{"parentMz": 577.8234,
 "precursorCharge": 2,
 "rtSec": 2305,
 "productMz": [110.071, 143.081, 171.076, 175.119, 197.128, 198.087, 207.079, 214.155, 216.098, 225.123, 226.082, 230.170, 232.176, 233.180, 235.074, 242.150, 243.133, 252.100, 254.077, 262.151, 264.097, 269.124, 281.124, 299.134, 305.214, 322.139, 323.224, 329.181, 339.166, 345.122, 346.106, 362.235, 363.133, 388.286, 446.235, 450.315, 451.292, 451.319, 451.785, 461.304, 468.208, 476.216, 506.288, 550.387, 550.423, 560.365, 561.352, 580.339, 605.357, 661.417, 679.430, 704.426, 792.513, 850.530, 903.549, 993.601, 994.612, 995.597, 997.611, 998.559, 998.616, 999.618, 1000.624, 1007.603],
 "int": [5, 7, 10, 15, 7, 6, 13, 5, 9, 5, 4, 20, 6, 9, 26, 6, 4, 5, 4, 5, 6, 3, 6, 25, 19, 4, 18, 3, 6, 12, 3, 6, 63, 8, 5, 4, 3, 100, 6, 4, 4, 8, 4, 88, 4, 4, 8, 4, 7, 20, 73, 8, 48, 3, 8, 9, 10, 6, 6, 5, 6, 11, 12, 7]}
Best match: M[Oxidation]SQLEVK[TMTpro] [99%]
Monoisotopic mass: 1153.6338 Da; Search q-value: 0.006; Precursor neutral mass: 1153.632 Da; Stretches of unproven order: none
Interpreted peaks: 451.32 y1; 550.39 y2; 679.43 y3; 792.51 y4; 1007.60 y6; 235.07 b2; 363.13 b3; 476.22 b4; 661.42 y3-H2O; 903.55 y5-NH3; 451.79 y5-H2O²⁺; 171.08 b2-CH4SO; 299.13 b3-CH4SO; 345.12 b3-H2O; 346.11 b3-NH3; 207.08 a2; 198.09 SQ-H2O internal; 214.16 QL-CO internal; 216.10 SQ internal; 225.12 LE-H2O internal; 242.15 QL internal; 243.13 LE internal; 329.18 SQL internal; 305.21 cleaved tag

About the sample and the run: Sample origin: Homo sapiens. Proteolysis was carried out with trypsin. Mass spectrometer Orbitrap Exploris 480, fragmentation HCD.